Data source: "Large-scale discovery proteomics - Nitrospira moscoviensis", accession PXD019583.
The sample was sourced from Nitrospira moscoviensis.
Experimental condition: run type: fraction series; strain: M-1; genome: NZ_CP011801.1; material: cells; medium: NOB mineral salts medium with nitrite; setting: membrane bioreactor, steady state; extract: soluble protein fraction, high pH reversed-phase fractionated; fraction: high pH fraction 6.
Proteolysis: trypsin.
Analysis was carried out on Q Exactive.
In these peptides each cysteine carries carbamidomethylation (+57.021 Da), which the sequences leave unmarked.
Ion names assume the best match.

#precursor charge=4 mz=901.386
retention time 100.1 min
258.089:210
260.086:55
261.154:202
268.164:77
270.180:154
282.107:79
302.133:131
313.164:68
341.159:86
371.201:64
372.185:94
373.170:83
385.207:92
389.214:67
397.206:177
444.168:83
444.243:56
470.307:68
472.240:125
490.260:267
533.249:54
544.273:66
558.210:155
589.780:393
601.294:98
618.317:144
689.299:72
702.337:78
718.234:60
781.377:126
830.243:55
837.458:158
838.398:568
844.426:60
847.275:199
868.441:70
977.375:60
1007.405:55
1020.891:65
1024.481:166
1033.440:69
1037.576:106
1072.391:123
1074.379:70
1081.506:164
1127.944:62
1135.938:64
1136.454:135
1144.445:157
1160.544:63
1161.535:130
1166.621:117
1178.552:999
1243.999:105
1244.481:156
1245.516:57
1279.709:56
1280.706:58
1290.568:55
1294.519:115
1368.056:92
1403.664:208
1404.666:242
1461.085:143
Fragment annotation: 258.09 = int PC, 261.15 = y2, 268.16 = int PIG, 270.18 = b3, 302.13 = int VDS, 341.16 = int PGW, 371.20 = y3-18, 372.19 = y3-17, 385.21 = b4, 389.21 = y3, 397.21 = int PIGE, 444.17 = int PCW, 444.24 = a5, 472.24 = b5, 490.26 = y4, 544.27 = int PIGEF, 558.21 = int PCWN, 589.78 = y10^2+, 601.29 = y5-17, 618.32 = y5, 689.30 = int PGWGYQ, 702.34 = y12^2+, 781.38 = y6, 838.40 = y7, 868.44 = b9, 1007.41 = y16-17^2+, 1024.48 = y8, 1081.51 = y9, 1135.94 = y18-17^2+, 1144.45 = y18^2+, 1160.54 = y10-18, 1161.54 = y10-17, 1178.55 = y10, 1244.00 = y21^2+, 1294.52 = y22^2+, 1368.06 = y23^2+, 1403.66 = y12, 1404.67 = y12 13C, 1461.09 = y25^2+
Possible identities:
- GIVDSPIGEFTGAAPCWNCEPQPGWGYQTQNK plus a calcium ion in place of two protons (+37.947 Da), site not determined, 90%
Protein match: Uncharacterized protein (NITMOv2_1768, A0A0K2GB67); Position in protein: 200-231; Protein's organism: Nitrospira moscoviensis; Precursor neutral mass: 3601.515 Da